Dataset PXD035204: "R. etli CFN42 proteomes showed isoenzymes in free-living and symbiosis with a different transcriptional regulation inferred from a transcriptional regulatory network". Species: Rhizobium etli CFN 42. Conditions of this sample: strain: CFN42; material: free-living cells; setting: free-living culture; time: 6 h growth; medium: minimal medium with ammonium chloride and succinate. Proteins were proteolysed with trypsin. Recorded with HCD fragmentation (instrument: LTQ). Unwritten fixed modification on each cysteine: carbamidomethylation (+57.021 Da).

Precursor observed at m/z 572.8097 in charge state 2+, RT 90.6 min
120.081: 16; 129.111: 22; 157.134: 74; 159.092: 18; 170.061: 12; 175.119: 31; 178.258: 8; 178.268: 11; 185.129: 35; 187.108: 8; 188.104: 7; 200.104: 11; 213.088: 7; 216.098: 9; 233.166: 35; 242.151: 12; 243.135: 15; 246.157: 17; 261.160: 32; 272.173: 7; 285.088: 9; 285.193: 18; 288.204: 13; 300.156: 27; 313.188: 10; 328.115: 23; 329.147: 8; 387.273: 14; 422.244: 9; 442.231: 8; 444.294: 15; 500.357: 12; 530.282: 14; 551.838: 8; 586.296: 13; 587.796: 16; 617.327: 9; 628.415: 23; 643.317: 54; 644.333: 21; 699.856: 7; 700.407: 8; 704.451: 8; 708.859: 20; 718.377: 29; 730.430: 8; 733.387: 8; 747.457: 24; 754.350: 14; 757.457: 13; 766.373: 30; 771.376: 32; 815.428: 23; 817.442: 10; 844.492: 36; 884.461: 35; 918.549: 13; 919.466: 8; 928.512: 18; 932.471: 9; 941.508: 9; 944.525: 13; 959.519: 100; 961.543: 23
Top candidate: FLLQGPQDAR
Conf.: 99%
PTMs: none | Chemical formula: C51H81N15O15 | Calculated monoisotopic mass: 1143.6037 Da | Precursor mass error: +1.0 ppm | From protein: Hydrolase protein (RHE_PE00063, Q2K056) | Protein positions: 5-14 | Neutral mass: 1143.605 Da | Order not fixed by the main ion series: F1-L2, P6-D8
Ions assigned: y1 = 175.119, y2 = 246.157, y5 = 586.296, y6 = 643.317, y7 = 771.376, y8 = 884.461, b2 = 261.160, y7-NH3 = 754.350, a2 = 233.166, imm(F) = 120.081
Probably mixed in: ALDSEQIVIR [z=2] - b2 = 185.129, y2 = 288.204, b3 = 300.156, y3 = 387.273, y4 = 500.357, y5 = 628.415, y6 = 757.457, y7 = 844.492, y8 = 959.519